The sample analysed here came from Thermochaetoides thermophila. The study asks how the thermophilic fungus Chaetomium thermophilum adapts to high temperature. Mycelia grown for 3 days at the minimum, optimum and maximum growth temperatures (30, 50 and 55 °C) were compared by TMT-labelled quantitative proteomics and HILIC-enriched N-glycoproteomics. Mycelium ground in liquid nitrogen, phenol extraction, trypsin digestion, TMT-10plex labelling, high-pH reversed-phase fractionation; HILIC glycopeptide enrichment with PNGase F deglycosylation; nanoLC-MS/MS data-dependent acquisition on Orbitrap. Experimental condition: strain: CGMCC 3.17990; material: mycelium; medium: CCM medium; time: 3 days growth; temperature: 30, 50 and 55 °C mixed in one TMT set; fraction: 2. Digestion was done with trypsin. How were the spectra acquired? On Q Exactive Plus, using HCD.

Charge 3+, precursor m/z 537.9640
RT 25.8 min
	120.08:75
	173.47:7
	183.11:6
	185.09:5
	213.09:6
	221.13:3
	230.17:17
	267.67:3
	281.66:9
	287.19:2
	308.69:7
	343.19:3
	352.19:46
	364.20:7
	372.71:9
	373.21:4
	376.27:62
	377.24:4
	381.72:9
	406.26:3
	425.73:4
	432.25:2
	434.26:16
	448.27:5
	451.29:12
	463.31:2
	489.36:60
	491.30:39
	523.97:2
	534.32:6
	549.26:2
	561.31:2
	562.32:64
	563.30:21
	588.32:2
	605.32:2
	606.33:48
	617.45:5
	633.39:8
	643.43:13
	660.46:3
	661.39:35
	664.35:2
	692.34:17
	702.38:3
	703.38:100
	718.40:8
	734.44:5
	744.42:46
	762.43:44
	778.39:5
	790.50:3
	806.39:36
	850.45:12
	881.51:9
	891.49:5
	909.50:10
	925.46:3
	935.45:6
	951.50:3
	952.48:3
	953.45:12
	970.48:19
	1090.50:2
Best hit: [TMT6plex]-GFQVTFPDDK[TMT6plex]
ID confidence: very strong, 99%
Calculated monoisotopic mass: 1610.8710 Da; Mass error: -0.5 ppm; Matched intensity: 68%; Backbone bonds with an ion: 9 of 9; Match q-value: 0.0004; Species: Chaetomium thermophilum; Residues the ladder does not order: none
Explained peaks:
  120.08 Imm-F
  185.09 PD-CO internal
  213.09 PD internal
  230.17 intact tag
  287.19 b1
  343.19 y4-H2O²⁺
  352.19 y4²⁺
  376.27 y1
  406.26 a2
  425.73 y5²⁺
  434.26 b2
  491.30 y2
  534.32 a3
  562.32 b3
  588.32 y3-H2O
  606.33 y3
  633.39 a4
  661.39 b4
  703.38 y4
  734.44 a5
  744.42 b5-H2O
  762.43 b5
  850.45 y5
  881.51 a6
  891.49 b6-H2O
  909.50 b6
  951.50 y6